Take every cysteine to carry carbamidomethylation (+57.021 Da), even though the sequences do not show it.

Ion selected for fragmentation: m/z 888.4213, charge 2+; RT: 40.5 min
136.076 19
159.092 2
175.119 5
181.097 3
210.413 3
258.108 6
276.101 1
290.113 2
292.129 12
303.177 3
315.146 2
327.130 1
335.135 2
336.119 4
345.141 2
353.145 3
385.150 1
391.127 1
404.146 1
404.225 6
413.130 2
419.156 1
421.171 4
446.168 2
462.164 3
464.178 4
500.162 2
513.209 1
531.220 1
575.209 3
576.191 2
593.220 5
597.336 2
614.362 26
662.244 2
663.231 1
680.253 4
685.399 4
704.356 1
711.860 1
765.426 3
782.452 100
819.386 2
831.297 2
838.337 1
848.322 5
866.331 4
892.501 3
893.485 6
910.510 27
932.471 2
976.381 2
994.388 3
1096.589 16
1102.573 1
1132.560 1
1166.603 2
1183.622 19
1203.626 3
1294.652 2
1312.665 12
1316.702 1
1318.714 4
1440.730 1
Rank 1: GDYQESWQPAPLTQR
Reliability: near certain
Close rivals: none close
Modified residues: none; Molecular formula: C78H114N22O26; Matched intensity: 89%; Protein: Formate-dependent phosphoribosylglycinamide formyltransferase (purT, Q55336); Taxon: Synechocystis sp.; Measured neutral mass: 1774.828 Da; Order taken from the database: G1-Y3, P11-L12
Annotated peaks: imm. Y 136.08, imm. W 159.09, y_1 175.12, int. QE 258.11, int. YQ 292.13, y_2 303.18, int. WQ 315.15, int. QES-H2O 327.13, b_3 336.12, int. QES 345.14, y_3 404.23, int. YQE 421.17, b_4-H2O 446.17, b_4 464.18, int. QESW 531.22, b_5-H2O 575.21, b_5-NH3 576.19, b_5 593.22, y_5-NH3 597.34, y_5 614.36, b_6-H2O 662.24, b_6-NH3 663.23, b_6 680.25, y_6 685.40, y_12-H2O^2+ 711.86, y_7-NH3 765.43, y_7 782.45, a_7 838.34, b_7-H2O 848.32, b_7 866.33, y_8-H2O 892.50, y_8-NH3 893.49, y_8 910.51, b_8-H2O 976.38, b_8 994.39, y_9 1096.59, y_10-NH3 1166.60, y_10 1183.62, y_11-H2O 1294.65, y_11 1312.67, y_12 1440.73

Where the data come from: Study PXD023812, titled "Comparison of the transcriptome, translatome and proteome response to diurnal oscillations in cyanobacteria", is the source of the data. The sample material stems from Synechocystis sp. PCC 6803 substr. GT-I. Protein cleavage by trypsin. Precursors were fragmented using HCD; instrument: Q Exactive HF.